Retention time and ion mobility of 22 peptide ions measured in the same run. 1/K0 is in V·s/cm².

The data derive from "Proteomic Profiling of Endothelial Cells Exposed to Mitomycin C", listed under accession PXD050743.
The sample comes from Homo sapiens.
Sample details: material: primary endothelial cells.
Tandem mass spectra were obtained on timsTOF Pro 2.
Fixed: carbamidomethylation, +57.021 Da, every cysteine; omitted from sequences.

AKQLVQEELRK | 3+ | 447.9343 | 10.1 min | 0.725
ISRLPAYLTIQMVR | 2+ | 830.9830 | 46.1 min | 1.087
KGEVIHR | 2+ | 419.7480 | 3.6 min | 0.737
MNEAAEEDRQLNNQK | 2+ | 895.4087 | 8.5 min | 1.049
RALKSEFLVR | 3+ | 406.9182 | 16.0 min | 0.774
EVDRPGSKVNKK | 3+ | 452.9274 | 5.3 min | 0.719
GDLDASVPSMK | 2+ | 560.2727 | 22.0 min | 0.865
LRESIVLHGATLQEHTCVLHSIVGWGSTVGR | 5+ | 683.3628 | 44.3 min | 0.953
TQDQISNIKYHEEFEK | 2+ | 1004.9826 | 17.9 min | 1.107
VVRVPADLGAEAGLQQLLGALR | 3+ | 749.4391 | 60.8 min | 1.010
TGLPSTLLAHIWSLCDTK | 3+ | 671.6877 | 59.7 min | 0.836
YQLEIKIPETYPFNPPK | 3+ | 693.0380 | 51.7 min | 0.897
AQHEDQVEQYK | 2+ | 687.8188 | 7.3 min | 0.955
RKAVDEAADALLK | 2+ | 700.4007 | 18.8 min | 0.968
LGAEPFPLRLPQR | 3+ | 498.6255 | 41.2 min | 0.731
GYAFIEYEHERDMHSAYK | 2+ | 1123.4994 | 22.1 min | 1.262
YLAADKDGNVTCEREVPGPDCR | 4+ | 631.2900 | 16.2 min | 0.916
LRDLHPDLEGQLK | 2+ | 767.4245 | 21.0 min | 1.029
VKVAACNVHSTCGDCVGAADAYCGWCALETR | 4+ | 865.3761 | 33.5 min | 1.015
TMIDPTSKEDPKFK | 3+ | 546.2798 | 16.5 min | 0.830
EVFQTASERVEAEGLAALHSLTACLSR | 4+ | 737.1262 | 61.1 min | 0.961
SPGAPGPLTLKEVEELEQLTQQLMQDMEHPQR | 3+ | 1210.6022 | 63.3 min | 1.263